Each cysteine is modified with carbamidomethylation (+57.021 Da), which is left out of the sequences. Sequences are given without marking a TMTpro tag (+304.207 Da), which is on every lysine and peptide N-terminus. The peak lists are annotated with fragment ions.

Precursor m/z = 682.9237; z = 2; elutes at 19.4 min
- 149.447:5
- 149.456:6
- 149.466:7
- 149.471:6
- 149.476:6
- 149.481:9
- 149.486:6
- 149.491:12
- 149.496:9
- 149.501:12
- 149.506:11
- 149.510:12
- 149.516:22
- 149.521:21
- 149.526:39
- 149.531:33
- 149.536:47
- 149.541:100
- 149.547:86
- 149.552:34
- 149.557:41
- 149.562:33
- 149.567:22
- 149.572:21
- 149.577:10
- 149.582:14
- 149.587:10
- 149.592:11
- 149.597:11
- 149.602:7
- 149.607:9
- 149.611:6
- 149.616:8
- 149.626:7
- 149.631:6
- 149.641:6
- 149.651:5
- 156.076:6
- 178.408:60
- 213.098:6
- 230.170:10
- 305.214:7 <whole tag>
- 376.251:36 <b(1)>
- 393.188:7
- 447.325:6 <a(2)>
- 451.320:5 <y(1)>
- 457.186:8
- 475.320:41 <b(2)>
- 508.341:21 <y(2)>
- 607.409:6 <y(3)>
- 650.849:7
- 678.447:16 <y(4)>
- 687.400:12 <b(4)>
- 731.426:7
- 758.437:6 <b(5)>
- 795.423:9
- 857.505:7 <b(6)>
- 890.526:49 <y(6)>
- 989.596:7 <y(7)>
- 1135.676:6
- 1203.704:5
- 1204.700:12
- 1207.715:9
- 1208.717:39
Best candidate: AVPDAVGK
Reliability: confident
Calculated mass: 1363.8320 Da; Precursor mass error: +0.6 ppm; Intensity explained: 20%; Backbone bonds with an ion: 6 of 7; Specificity: one end was not made by the enzyme

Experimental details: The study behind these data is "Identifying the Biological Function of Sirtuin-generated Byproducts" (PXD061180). Sample source (organism): Homo sapiens. Sample details: strain: HCT116; material: cell lysate; extract: soluble fraction after 48-58 °C heat gradient; multiplexed treatments: water control, O-acetyl-ADP-ribose, ADP-ribose, nicotinamide, NAD, AMP (1 mM each). Proteolysis was carried out with trypsin. Instrument and fragmentation method: Orbitrap Fusion Lumos, HCD.